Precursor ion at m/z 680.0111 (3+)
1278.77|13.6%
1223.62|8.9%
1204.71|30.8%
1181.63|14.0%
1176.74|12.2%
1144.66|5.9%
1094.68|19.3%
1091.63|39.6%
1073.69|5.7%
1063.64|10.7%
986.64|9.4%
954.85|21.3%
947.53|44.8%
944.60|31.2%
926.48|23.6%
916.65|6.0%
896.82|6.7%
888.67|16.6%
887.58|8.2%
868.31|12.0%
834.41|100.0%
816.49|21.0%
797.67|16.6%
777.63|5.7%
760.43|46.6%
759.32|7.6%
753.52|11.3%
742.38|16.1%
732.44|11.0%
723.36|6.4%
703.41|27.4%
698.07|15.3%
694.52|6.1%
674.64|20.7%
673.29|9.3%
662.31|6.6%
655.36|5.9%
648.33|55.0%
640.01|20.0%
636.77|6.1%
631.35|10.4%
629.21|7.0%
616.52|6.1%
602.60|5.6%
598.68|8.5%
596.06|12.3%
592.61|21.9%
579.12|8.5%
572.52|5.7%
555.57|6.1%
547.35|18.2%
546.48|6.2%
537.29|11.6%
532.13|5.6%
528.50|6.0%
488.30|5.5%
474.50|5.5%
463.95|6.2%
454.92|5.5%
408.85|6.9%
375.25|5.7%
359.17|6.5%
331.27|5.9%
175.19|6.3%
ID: LRSASGTSPSFIE[+57.0215]TSEGVR (fairly confident, 90%)
Elemental formula: C85H140N26O32 | Monoisotopic mass: 2037.0127 Da | Precursor mass error: -0.6 ppm | Bonds covered: 11 of 18
Peaks accounted for: 175.19 y1; 331.27 y3; 463.95 b10-H2O 2+; 474.50 y8 2+; 537.29 b11-H2O 2+; 546.48 b11 2+; 547.35 y5; 572.52 b6; 640.01 y11 2+; 648.33 y6; 655.36 b7-H2O; 673.29 b7; 732.44 a8; 742.38 b8-H2O; 753.52 y14-H2O 2+; 760.43 b8; 816.49 y7-H2O; 834.41 y7; 926.48 b10-H2O; 944.60 b10; 947.53 y8; 1073.69 b11-H2O; 1091.63 b11; 1094.68 y9; 1181.63 y10; 1204.71 b12; 1278.77 y11

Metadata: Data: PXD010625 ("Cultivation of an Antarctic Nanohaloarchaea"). The study cultivates the Antarctic nanohaloarchaeon Candidatus Nanohaloarchaeum antarcticus and shows it depends on the haloarchaeal host Halorubrum lacusprofundi. Proteomics of an enrichment co-culture rich in the nanohaloarchaeon assessed its metabolic pathways and the very large SPEARE protein. Protein from one culture was separated by gel electrophoresis into molecular-weight slices, and each slice was analysed. For digestion, trypsin was used. MS used: Orbitrap Fusion Lumos. MS2 resolution: low (0.5 m/z tolerance).